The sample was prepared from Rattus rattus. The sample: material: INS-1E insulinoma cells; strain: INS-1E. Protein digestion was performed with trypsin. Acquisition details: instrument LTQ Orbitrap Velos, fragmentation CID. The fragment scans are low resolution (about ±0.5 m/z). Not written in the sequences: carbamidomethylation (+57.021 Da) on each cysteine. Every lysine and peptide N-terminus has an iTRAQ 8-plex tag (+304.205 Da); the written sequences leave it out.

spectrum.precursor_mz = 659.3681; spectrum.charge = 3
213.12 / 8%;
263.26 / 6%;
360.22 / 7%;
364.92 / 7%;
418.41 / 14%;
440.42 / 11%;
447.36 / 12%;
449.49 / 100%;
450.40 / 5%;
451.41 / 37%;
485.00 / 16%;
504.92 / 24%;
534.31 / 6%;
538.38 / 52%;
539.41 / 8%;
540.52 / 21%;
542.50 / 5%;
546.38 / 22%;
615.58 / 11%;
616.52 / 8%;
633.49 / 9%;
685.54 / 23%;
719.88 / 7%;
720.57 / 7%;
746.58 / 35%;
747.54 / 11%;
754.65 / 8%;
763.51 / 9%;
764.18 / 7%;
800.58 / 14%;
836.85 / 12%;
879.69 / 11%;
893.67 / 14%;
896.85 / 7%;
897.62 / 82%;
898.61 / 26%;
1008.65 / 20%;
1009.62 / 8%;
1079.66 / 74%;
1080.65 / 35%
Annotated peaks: y1 +K = 451.41, y2 +S = 538.38, y3 +F = 685.54, y4 +D = 800.58, y5 +P = 897.62, y5++ = 449.49, y6++ +A = 485.00, y7++ +D = 542.50, b1 +L = 418.41, b2 +Q = 546.38, b3 +S = 633.49, b4 +L = 746.58, b5 +F = 893.67, b5++ = 447.36, b6 +D = 1008.65, b6++ = 504.92, b7 +A = 1079.66, b7++ = 540.52, b10++ +PDF = 719.88, b11++ +S = 763.51, b11-H2O++ = 754.65, y2 M+1 = 539.41, b4 M+1 = 747.54, y5 M+1 = 898.61, b6 M+1 = 1009.62, b7 M+1 = 1080.65
Peptide: LQSLFDAPDFSK (prob. 99%)
Mods: only the fixed ones | Elemental formula: C77[13C]14H142N20[15N]2O26 | Intensity explained: 86% | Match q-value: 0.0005 | Measured neutral mass: 1975.082 Da | Residues the ladder does not order: none